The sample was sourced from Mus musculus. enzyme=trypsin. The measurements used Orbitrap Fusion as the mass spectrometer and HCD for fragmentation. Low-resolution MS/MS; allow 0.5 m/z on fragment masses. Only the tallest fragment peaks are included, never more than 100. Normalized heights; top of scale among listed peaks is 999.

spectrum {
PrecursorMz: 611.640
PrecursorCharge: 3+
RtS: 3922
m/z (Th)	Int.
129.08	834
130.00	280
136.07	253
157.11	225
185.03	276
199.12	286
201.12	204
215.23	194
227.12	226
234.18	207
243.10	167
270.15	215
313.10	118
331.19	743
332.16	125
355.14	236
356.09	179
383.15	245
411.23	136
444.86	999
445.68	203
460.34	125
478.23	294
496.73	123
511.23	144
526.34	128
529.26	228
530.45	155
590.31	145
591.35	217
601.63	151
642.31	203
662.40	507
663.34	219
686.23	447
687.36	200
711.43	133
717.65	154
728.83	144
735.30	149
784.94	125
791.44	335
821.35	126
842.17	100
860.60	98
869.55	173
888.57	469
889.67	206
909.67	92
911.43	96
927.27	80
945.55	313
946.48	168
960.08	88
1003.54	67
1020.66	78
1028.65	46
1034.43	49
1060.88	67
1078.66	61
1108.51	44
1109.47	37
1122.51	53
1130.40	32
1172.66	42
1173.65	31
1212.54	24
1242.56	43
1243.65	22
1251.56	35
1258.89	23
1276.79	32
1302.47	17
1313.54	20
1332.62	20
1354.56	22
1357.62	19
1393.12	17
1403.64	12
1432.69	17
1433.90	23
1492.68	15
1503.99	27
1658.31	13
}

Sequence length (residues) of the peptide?
It contains 17 residues.

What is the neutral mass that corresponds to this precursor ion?
The neutral mass is 1831.898 Da, from (m/z − 1.00728) × 3.

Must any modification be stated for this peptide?
The answer is no.

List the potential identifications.
  KMPGDLSTDPEALFPSK, 0.99

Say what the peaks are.
- 129.08: y1-H2O
- 234.18: y2
- 243.10: b2-NH3
- 331.19: y3
- 444.86: y8²⁺
- 460.34: y4-H2O
- 478.23: y4
- 511.23: b5-H2O
- 529.26: b5
- 591.35: y5
- 642.31: b6
- 662.40: y6
- 663.34: y6 M+1
- 711.43: b7-H2O
- 791.44: y7
- 888.57: y8
- 889.67: y8 M+1
- 945.55: b9
- 946.48: b9 M+1
- 1003.54: y9
- 1242.56: b12
- 1243.65: b12 M+1

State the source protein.
Kinase non-catalytic C-lobe domain-containing protein 1 (Kndc1, Q0KK55), residues 228 to 244.

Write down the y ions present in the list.
y2, y3, y4, y5, y6, y7, y8 and y9.

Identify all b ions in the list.
b5, b6, b9 and b12.